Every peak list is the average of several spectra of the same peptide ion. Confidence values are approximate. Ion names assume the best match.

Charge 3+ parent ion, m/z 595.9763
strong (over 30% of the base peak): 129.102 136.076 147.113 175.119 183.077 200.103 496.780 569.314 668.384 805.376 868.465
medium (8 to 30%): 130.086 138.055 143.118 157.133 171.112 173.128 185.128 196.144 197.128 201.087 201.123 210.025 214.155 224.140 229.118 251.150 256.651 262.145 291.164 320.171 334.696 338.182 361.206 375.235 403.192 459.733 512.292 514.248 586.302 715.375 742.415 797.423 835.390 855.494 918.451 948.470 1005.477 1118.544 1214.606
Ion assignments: 569.314 (y5+); 805.376 (b7+); 668.384 (y6+); 175.119 (y1+); 868.465 (y8+); 183.077 (internal AE-H2O); 136.076 (immonium Y); 797.423 (y7+); 338.182 (internal HIS); 1118.544 (b10+); 403.192 (b7++); 251.150 (internal HI); 918.451 (b8+); 143.118 (internal GI-CO); 375.235 (y3+); 512.292 (y4+); 201.087 (internal AE); 157.133 (internal IA-CO); 459.733 (b8++); 185.128 (internal IA); 201.123 (internal IS); 256.651 (y4++); 229.118 (internal EV); 171.112 (internal GI); 334.696 (y6++); 514.248 (b4+); 173.128 (internal IS-CO); 320.171 (internal HIS-H2O)
Proposed sequence: GRHYFSGIAEVGHISR (prob. 0.99)
PTMs: none
Monoisotopic mass: 1784.9070 Da
Share of listed intensity explained: 57%
Bonds covered: 9 of 15
Protein: Diguanylate cyclase DosC (dosC, P0AA89)
Protein positions: 225-240
Stretches of unproven order: G1-Y4, F5-G7, I14-S15

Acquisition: The biological material was derived from Escherichia coli. The spectra were recorded with HCD fragmentation.